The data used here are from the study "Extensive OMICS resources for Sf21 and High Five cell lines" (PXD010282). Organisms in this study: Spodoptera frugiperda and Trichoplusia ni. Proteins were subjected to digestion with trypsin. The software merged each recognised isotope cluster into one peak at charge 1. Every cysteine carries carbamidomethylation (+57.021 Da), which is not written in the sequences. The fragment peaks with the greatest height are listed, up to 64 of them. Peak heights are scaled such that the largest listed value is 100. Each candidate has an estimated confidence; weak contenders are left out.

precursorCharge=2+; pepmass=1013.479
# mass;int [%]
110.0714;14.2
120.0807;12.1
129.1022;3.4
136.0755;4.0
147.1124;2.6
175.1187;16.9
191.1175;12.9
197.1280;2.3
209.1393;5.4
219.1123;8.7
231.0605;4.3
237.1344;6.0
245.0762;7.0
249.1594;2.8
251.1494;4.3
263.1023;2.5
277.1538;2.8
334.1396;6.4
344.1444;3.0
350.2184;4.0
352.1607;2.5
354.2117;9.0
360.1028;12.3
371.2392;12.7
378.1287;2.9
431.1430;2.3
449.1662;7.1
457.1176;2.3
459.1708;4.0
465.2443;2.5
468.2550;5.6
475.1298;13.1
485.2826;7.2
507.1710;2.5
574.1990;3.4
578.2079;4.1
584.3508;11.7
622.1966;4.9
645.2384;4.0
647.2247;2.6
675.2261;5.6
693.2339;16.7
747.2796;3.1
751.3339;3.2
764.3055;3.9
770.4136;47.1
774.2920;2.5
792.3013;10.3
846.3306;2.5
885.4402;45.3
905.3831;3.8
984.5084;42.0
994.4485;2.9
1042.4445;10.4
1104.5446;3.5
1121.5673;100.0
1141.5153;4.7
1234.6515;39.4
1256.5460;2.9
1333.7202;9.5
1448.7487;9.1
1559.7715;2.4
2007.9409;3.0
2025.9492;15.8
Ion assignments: 110.0714: imm(H), 120.0807: imm(F), 175.1187: y1, 191.1175: a2, 197.1280: int(PV), 209.1393: int(HV-CO), 219.1123: b2, 231.0605: int(DD), 237.1344: int(HV), 245.0762: int(DE), 251.1494: int(IH), 263.1023: int(FD), 334.1396: b3, 344.1444: int(EDV), 350.2184: int(VIH), 352.1607: int(HVD), 354.2117: y3-NH3, 360.1028: int(DDE), 371.2392: y3, 378.1287: int(FDD), 449.1662: b4, 459.1708: int(DEDV), 465.2443: int(DVIH), 468.2550: y4-NH3, 475.1298: int(DDED), 485.2826: y4, 507.1710: int(FDDE), 578.2079: b5, 584.3508: y5, 675.2261: b6-H2O, 693.2339: b6, 764.3055: a7, 770.4136: y7, 774.2920: b7-H2O, 792.3013: b7, 885.4402: y8, 905.3831: b8, 984.5084: y9, 1042.4445: b9, 1104.5446: y10-NH3, 1121.5673: y10, 1141.5153: b10, 1234.6515: y11, 1256.5460: b11, 1333.7202: y12, 1448.7487: y13, 1559.7715: y14-H2O, 2025.9492: precursor
Call: AFDDEDVIHVDGEVNPVR, confident, 99%
PTMs: none
Elemental formula: C87H132N24O32
Bond coverage: 14 of 17
Neutral mass: 2024.943 Da